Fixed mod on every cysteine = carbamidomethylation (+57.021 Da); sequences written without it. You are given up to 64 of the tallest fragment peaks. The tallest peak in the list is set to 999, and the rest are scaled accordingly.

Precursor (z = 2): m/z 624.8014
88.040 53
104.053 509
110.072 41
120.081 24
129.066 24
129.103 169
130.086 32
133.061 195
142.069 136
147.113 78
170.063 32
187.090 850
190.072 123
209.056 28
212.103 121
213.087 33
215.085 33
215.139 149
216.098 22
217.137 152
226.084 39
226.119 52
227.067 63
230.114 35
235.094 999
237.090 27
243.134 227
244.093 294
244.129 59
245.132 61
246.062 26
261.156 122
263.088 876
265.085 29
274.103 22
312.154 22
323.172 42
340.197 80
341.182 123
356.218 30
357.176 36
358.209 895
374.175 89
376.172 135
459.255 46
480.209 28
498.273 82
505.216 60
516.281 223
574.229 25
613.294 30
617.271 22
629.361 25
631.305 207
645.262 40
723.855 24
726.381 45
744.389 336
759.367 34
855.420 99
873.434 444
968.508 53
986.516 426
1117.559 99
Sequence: MMIELDGTPNK, probability 0.99
Elemental formula: C52H89N13O18S2; Share of listed intensity explained: 74%; Backbone bonds with an ion: 10 of 10; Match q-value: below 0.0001; Taxon: Paracoccus denitrificans; Order not fixed by the main ion series: none
Interpreted peaks:
88.040 53 Imm-D
104.053 509 Imm-M
110.072 41 n/a
120.081 24 n/a
129.066 24 n/a
129.103 169 y1-H2O+
130.086 32 y1-NH3+
133.061 195 n/a
142.069 136 n/a
147.113 78 y1+
170.063 32 n/a
187.090 850 n/a
190.072 123 n/a
209.056 28 n/a
212.103 121 internal PN
213.087 33 n/a
215.085 33 n/a
215.139 149 internal IE-CO
216.098 22 n/a
217.137 152 internal MI-CO
226.084 39 n/a
226.119 52 n/a
227.067 63 n/a
230.114 35 n/a
235.094 999 a2+
237.090 27 n/a
243.134 227 internal IE
244.093 294 n/a
244.129 59 y2-NH3+
245.132 61 internal MI
246.062 26 n/a
261.156 122 y2+
263.088 876 b2+
265.085 29 n/a
274.103 22 internal DGT
312.154 22 n/a
323.172 42 n/a
340.197 80 y3-H2O+
341.182 123 y3-NH3+
356.218 30 internal IEL
357.176 36 n/a
358.209 895 y3+
374.175 89 internal MIE
376.172 135 b3+
459.255 46 y4+
480.209 28 n/a
498.273 82 n/a
505.216 60 b4+
516.281 223 y5+
574.229 25 n/a
613.294 30 y6-H2O+
617.271 22 n/a
629.361 25 n/a
631.305 207 y6+
645.262 40 n/a
723.855 24 n/a
726.381 45 y7-H2O+
744.389 336 y7+
759.367 34 n/a
855.420 99 y8-H2O+
873.434 444 y8+
968.508 53 y9-H2O+
986.516 426 y9+
1117.559 99 y10+

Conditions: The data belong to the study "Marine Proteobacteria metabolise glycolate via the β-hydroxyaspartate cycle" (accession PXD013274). The sample was sourced from Paracoccus denitrificans PD1222. The study asks how marine Proteobacteria assimilate glyoxylate derived from glycolate, and proposes the β-hydroxyaspartate cycle. The proteome of Paracoccus denitrificans grown on glycolate was compared with growth on succinate, with four replicate cultures per carbon source. Experimental condition: strain: PD1222; material: cells; time: mid-exponential phase; extract: SDS lysate, tryptic peptides (SP3). Digestion was done with trypsin. Instrument for these spectra: Q Exactive.